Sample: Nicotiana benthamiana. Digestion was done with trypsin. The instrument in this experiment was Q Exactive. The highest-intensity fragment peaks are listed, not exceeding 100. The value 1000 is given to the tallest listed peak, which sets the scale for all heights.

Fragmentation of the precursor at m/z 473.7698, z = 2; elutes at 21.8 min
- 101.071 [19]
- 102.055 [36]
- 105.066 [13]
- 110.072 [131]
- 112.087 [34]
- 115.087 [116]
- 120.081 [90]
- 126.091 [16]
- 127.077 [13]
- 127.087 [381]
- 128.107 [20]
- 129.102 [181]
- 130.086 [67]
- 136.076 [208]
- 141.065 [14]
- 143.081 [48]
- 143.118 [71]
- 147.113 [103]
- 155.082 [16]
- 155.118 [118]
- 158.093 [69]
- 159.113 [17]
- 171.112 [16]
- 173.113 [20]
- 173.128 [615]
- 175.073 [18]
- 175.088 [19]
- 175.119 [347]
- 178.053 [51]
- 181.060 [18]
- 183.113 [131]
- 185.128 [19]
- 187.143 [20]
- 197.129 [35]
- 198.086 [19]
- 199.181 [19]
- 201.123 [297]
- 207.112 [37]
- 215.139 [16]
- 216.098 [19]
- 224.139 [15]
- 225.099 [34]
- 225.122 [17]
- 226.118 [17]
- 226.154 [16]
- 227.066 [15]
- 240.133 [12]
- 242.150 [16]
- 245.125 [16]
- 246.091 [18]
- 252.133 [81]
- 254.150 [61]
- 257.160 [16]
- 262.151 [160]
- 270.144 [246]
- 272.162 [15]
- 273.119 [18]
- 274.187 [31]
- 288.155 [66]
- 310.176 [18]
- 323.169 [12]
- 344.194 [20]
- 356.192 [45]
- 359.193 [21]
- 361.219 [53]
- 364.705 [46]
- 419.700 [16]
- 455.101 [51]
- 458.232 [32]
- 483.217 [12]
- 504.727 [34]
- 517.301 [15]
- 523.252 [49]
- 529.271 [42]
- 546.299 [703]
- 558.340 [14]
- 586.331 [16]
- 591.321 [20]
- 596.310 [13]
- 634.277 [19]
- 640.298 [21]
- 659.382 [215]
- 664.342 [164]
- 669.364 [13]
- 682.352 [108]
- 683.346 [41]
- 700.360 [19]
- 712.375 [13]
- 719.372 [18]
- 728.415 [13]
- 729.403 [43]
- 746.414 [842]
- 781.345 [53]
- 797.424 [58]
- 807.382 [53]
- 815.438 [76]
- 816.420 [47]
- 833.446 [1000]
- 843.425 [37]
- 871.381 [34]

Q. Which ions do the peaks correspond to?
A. 833.446 y8, 746.414 y7, 546.299 y5, 173.128 a2, 175.119 y1, 201.123 b2, 270.144 b3-H2O, 659.382 y6, 183.113 b2-H2O, 815.438 y8-H2O, 158.093 y1-NH3, 288.155 b3, 254.150 int. SLA-H2O, 361.219 y3, 816.420 y8-NH3, 364.705 y7-H2O++, 529.271 y5-NH3, 112.087 immonium R-NH3, 458.232 y4-NH3, 274.187 y2, 359.193 int. SSLA, 344.194 y3-NH3, 185.128 int. LA, 175.073 int. SS, 273.119 int. ANS, 257.160 y2-NH3, 272.162 int. SLA

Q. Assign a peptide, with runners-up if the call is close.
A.
1. ISSLANSVR [high]

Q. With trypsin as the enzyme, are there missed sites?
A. Missed cleavages: none.